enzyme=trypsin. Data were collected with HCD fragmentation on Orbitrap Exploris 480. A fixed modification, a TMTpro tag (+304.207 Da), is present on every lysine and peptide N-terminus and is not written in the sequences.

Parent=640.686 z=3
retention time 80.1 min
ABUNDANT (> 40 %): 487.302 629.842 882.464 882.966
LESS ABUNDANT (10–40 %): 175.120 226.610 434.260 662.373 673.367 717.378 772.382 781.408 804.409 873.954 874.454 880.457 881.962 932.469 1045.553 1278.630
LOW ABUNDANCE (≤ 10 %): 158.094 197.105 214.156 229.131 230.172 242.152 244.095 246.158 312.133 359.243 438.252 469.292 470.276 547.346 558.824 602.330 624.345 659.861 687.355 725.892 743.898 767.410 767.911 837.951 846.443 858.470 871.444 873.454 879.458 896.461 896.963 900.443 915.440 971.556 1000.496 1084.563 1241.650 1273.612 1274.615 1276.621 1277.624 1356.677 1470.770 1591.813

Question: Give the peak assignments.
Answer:
- 158.094: y1-NH3
- 175.120: y1
- 214.156: int(LQ-CO)
- 229.131: y2-NH3
- 242.152: int(LQ)
- 244.095: int(DQ)
- 246.158: y2
- 359.243: y3
- 434.260: b1
- 438.252: b5(2+)
- 469.292: y4-H2O
- 470.276: y4-NH3
- 487.302: y4
- 547.346: b2
- 558.824: b7(2+)
- 602.330: y5
- 624.345: b8(2+)
- 629.842: y11(2+)
- 659.861: b9(2+)
- 662.373: b3
- 673.367: y6
- 687.355: y12(2+)
- 717.378: b10(2+)
- 743.898: y13(2+)
- 781.408: b11(2+)
- 804.409: y7
- 837.951: b12(2+)
- 858.470: b5-NH3
- 915.440: y8-NH3
- 932.469: y8
- 971.556: b6-NH3
- 1045.553: y9
- 1241.650: y11-NH3
- 1356.677: y12-NH3

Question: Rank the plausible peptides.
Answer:
1. ELDGRLQMADQIAR	near certain, 99%

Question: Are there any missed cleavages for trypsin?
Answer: 1 found, after R5.

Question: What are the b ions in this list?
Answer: b1, b2, b3, b5, b7, b8, b9, b10, b11 and b12.